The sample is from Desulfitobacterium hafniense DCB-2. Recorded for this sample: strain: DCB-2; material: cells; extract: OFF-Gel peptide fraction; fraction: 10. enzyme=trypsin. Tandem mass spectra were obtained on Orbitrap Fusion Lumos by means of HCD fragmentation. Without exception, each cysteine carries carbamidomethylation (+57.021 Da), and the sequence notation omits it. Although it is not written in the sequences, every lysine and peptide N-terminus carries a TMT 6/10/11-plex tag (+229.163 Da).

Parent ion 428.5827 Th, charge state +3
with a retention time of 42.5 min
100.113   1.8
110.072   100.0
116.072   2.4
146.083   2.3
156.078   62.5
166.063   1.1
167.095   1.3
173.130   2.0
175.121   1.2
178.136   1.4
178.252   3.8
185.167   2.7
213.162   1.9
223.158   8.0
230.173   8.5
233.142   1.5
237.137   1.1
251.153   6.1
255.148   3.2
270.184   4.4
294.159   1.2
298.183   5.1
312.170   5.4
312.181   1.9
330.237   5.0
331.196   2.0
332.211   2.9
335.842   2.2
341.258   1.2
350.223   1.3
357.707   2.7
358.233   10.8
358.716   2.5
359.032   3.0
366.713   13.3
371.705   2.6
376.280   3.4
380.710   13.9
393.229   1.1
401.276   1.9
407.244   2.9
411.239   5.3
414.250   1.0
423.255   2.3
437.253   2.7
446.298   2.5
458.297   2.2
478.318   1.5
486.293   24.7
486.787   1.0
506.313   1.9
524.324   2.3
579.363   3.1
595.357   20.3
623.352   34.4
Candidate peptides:
1. QAGHHLVGVH, probability 99%
Mods: only the fixed ones
Chemical formula: C54[13C]4H91N18[15N]O14
Precursor mass error: +12.9 ppm
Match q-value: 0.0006
Precursor neutral mass: 1282.726 Da
Termini: one end was not made by the enzyme
Order taken from the database: A2-G3
Matched peaks: 156.078 = y1 +H, 255.148 = y2 +V, 312.170 = y3 +G, 411.239 = y4 +V, 524.324 = y5 +L, 331.196 = y6^2 +H, 358.233 = b1 +Q, 486.293 = b3 +AG, 623.352 = b4 +H, 312.181 = b4^2, 380.710 = b5^2 +H, 437.253 = b6^2 +L, 486.787 = b7^2 +V, 237.137 = y2-18, 294.159 = y3-18, 393.229 = y4-18, 371.705 = b5-18^2, 330.237 = a1, 401.276 = a2, 458.297 = a3, 595.357 = a4, 185.167 = internal LV-28, 213.162 = internal LV, 223.158 = internal HL-28, 251.153 = internal HL, 270.184 = internal LVG, 350.223 = internal HLV, 407.244 = internal HLVG, 110.072 = Imm-H, 230.173 = tag ion